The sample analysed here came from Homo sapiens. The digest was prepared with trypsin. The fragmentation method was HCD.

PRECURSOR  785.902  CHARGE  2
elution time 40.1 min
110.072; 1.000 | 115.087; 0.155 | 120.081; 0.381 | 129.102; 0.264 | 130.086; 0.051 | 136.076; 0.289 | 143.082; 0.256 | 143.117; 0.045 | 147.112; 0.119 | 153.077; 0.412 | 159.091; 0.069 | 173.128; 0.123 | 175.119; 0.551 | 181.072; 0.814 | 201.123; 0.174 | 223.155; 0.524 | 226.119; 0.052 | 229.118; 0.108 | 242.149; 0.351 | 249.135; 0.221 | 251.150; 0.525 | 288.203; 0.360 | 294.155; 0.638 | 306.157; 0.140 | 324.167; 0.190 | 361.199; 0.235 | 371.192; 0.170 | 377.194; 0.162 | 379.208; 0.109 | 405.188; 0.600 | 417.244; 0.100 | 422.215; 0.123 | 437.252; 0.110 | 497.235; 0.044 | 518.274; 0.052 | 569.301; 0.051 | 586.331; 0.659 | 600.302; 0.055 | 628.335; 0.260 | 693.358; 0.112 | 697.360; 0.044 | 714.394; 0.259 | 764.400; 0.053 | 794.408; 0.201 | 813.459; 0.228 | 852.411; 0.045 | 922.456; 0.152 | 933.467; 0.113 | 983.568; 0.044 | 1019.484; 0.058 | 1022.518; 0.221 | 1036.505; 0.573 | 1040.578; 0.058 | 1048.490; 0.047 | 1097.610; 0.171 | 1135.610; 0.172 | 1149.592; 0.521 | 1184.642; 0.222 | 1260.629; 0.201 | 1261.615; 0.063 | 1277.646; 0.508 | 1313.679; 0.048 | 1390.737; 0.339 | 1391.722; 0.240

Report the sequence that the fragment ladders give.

The precursor m/z of 785.902 at charge 2+ translates to a neutral mass of 1569.789 Da.

With water plus a proton (19.018) as the starting point, the y ladder from the C-terminus reads:
y1 175.119: +156.101 = R
y2 288.203: +113.084 = L/I
y3 417.244: +129.041 = E
y5 693.358: +276.114 = a gap consistent with E + F
y6 794.408: +101.050 = T
y7 922.456: +128.048 = Q
y8 1036.505: +114.049 = N
y9 1149.592: +113.087 = L/I
y10 1277.646: +128.054 = Q
y11 1390.737: +113.091 = L/I
Subtract the last y ion from the whole peptide (MH+): 180.06 = H with the terminal +43.01

b series read N-terminus first; origin at a proton (1.007):
b1 181.072: +180.065 = H with the terminal +43.01
b2 294.155: +113.083 = L/I
b3 422.215: +128.060 = Q

From these steps alone: [Carbamyl]-HLQLNQT(276.114 Da)ELR. I and L are not distinguished.

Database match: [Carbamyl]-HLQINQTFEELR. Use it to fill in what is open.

The gap of 276.114 is FE, calculated 276.111.
Peptide mass: 1569.790 Da (calculated).

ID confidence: very strong, 99%
Peak labels: Imm-H 110.072; Imm-F 120.081; a1+ 153.077; y1+ 175.119; b1+ 181.072; int LQ 242.149; y2+ 288.203; b2+ 294.155; b3-NH3+ 405.188; y3+ 417.244; b3+ 422.215; b4-NH3+ 518.274; y5+ 693.358; y6+ 794.408; y7+ 922.456; y8-NH3+ 1019.484; y8+ 1036.505; y9+ 1149.592; y10-NH3+ 1260.629; y10+ 1277.646; y11+ 1390.737